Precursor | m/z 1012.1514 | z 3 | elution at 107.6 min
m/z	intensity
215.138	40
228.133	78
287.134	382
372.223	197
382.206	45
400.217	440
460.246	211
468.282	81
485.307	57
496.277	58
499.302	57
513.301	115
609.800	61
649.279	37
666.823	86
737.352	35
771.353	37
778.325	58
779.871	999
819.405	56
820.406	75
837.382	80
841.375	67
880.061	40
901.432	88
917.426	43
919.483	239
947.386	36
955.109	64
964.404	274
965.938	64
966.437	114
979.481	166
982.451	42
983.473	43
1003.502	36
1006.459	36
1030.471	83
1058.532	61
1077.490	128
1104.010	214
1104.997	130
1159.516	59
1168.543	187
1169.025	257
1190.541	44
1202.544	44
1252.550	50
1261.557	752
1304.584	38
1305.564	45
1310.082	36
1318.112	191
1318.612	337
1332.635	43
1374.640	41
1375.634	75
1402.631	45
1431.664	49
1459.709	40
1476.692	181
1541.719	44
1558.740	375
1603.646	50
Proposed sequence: TANLIWEFEEKDPENPSDWYAPARR
Probability: 0.99
Other possibilities: none
Elemental formula: C137H196N36O43 | Calculated monoisotopic mass: 3033.4257 Da | Explained intensity: 73% | Bond coverage: 15 of 24 | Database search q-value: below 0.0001 | Source protein: Phytanoyl-CoA dioxygenase (BATR1942_20830, A0ABM5M4N1) | Protein positions: 54-78 | Residues whose order the peaks leave open: T1-A2, P13-E14, P16-D18, W19-A21, P22-R25
Peak assignments: 779.871 = y13^2; 1261.557 = y20^2; 400.217 = b4; 287.134 = b3; 1558.740 = y13; 1318.612 = y21^2 isotope; 919.483 = y7; 1104.010 = y18^2; 460.246 = y7^2; 372.223 = a4; 1318.112 = y21^2; 1168.543 = y19^2; 1476.692 = b12; 513.301 = b5; 966.437 = y16^2 isotope; 901.432 = y15^2; 666.823 = y11^2; 1030.471 = y17^2; 837.382 = y14^2; 228.133 = NL internal; 965.938 = y16^2; 609.800 = y10^2; 1159.516 = y19-H2O^2; 496.277 = b5-NH3; 485.307 = a5; 499.302 = y4; 1252.550 = y20-H2O^2; 1431.664 = y23^2; 382.206 = b4-H2O; 1541.719 = y13-NH3; 1332.635 = y11; 1374.640 = y22^2; 771.353 = y13-NH3^2; 1006.459 = precursor-NH3^3

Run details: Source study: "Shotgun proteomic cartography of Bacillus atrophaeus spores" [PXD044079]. Sample organism: Bacillus atrophaeus ATCC 9372. Experimental condition: strain: ATCC 9372; material: spores; extract: SDS-PAGE single band, trypsin digest. Digestion: trypsin. Data were collected on Q Exactive HF.